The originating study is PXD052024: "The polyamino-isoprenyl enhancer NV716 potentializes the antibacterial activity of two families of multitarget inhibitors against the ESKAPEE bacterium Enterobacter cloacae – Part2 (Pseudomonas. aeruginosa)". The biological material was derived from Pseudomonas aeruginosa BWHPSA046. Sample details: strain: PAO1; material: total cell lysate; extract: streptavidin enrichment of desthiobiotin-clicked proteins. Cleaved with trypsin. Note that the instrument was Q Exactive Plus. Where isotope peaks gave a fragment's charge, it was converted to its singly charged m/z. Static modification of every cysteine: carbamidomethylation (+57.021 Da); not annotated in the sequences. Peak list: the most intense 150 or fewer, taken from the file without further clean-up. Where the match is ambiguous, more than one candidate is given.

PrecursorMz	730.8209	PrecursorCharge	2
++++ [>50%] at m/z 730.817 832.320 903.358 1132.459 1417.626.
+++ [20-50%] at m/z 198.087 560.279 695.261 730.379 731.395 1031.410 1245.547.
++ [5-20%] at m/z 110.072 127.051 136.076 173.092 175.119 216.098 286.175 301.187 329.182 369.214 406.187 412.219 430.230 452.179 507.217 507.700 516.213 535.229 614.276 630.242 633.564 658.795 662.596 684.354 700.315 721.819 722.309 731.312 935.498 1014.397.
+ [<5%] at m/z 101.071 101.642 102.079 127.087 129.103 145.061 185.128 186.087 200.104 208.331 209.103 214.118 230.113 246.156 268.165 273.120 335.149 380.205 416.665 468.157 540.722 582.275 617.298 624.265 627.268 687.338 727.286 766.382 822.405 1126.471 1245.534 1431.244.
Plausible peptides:
- (+43.01)-TALTQAHCEACR: good, 90%
Mods: carbamylation on the N-terminus
Precursor error: -1.6 ppm
Bonds covered: 11 of 11
Species: Pseudomonas aeruginosa
Observed mass: 1459.627 Da
Order not shown by the fragments: none
Interpreted peaks:
* 175.12 = y(1)
* 335.15 = y(2)
* 406.19 = y(3)
* 535.23 = y(4)
* 695.26 = y(5)
* 832.32 = y(6)
* 416.67 = y(6) 2+
* 903.36 = y(7)
* 452.18 = y(7) 2+
* 1031.41 = y(8)
* 516.21 = y(8) 2+
* 1132.46 = y(9)
* 1245.55 = y(10)
* 658.80 = y(11) 2+
* 145.06 = b(1)
* 216.10 = b(2)
* 329.18 = b(3)
* 430.23 = b(4)
* 766.38 = b(7)
* 1014.40 = y(8)-NH3
* 507.70 = y(8)-NH3 2+
* 614.28 = y(10)-H2O 2+
* 198.09 = b(2)-H2O
* 412.22 = b(4)-H2O
* 301.19 = a(3)
* 721.82 = p-H2O 2+
* 722.31 = p-NH3 2+
* 730.82 = p 2+
* 185.13 = int. AL
* 200.10 = int. QA
* 209.10 = int. AH
* 230.11 = int. TQ
* 268.17 = int. ALT-H2O
* 286.18 = int. ALT
* 101.07 = imm. Q
* 110.07 = imm. H